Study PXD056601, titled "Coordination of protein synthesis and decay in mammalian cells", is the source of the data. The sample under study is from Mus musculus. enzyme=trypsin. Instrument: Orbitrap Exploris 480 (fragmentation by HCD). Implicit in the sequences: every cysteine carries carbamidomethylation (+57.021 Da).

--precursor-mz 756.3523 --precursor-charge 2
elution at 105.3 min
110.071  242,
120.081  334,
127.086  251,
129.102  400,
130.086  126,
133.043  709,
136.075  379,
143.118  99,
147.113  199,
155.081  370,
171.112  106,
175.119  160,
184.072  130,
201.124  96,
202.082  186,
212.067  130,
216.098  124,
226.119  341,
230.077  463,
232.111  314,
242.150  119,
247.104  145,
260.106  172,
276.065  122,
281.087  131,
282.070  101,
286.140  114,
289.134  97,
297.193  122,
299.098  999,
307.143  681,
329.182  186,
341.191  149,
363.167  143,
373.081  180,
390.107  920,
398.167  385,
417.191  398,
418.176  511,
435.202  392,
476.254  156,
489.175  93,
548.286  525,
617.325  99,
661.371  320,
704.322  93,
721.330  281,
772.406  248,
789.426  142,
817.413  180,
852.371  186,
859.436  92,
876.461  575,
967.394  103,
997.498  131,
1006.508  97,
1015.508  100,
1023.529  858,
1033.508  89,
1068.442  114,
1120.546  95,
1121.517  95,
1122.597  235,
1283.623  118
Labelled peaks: b(3) 390.107; y(8) 1023.529; C(cam) immonium 133.043; y(2) 307.143; y(7) 876.461; y(4) 548.286; y(3)-NH3 418.176; b(2) 230.077; y(1)-H2O 129.102; y(3)-H2O 417.191; y(3) 435.202; F immonium 120.081; y(5) 661.371; int(CV-CO) 232.111; y(6)-NH3 772.406; y(9) 1122.597; y(1) 147.113; a(2) 202.082; int(SQL) 329.182; b(3)-NH3 373.081; int(CV) 260.106; int(FSQL) 476.254; int(FSQ) 363.167; y(6) 789.426; b(2)-H2O 212.067; y(1)-NH3 130.086; int(SQ) 216.098; int(DC) 276.065; int(QL) 242.150; y(8)-NH3 1006.508; y(2)-H2O 289.134; b(4) 489.175; y(7)-NH3 859.436
Putative peptide: NDCVFSQLLQCK
P(correct): 99%
Runners-up: -
Elemental formula: C63H102N18O21S2
Precursor mass error: -0.5 ppm
Share of listed intensity explained: 63%
From protein: Rabankyrin-5 (Ankfy1, Q810B6)
Position in protein: 379-390
Taxon: Mus musculus
Residues the ladder does not order: N1-D2